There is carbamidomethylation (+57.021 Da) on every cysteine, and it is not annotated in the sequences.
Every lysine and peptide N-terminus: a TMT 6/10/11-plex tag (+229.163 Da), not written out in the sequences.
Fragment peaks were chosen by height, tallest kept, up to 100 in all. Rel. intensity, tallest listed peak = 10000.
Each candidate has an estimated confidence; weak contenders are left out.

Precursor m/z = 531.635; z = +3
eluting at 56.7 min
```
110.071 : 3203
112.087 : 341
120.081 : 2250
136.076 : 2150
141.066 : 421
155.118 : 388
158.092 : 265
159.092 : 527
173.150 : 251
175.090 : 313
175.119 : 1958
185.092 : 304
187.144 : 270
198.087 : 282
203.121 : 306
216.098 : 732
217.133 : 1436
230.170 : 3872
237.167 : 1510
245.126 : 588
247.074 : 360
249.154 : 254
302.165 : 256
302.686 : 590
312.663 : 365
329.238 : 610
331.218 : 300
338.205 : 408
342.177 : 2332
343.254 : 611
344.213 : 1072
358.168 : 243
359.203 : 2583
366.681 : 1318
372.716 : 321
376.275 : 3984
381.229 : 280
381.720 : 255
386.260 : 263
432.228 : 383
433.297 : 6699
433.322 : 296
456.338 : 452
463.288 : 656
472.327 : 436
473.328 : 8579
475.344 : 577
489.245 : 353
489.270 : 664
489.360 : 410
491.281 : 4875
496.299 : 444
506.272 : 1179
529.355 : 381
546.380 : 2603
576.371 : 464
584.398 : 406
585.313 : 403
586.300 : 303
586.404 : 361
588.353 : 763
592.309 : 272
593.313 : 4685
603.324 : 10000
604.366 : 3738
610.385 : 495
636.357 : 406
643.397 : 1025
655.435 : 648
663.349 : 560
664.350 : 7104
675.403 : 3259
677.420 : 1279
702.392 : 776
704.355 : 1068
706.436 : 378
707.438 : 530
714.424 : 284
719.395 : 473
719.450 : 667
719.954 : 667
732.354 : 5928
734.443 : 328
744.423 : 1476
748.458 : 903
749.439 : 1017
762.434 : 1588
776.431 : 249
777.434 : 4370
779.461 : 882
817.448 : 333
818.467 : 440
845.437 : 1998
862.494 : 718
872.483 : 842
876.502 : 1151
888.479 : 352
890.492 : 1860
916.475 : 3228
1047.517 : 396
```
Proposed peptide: VCNELAMLGK
Est. probability: 0.99
Other candidates: none close
Matched intensity: 25% | Backbone bonds with an ion: 8 of 9 | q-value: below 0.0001 | Source protein: Vitamin D-binding protein (Gc, P21614) | Species: Mus musculus | Neutral mass: 1591.883 Da
Marked peaks:
433.297: y2
732.354: b4
376.275: y1
230.170: intact tag
916.475: b6
546.380: y3
845.437: b5
677.420: y4
704.355: a4
748.458: y5
489.270: b2
329.238: b1
1047.517: b7
529.355: y3-NH3
888.479: a6
817.448: a5
Probable co-eluting peptide: NFLASQVPFPSR, 3+, precursor 531.30. Ions: y1 175.119, y3 359.203, b2 491.281, y4 506.272, y5 603.324, b3 604.366, b4 675.403, y6 702.392, b5 762.434, b6 890.492

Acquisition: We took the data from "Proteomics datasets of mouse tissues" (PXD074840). Sampled organism(s): Mus musculus. Experimental condition: strain: C57BL/6N; sex: male and female mixed in TMT set. Enzyme: trypsin. The mass spectrometer used was Orbitrap Exploris 240, with HCD as the fragmentation method.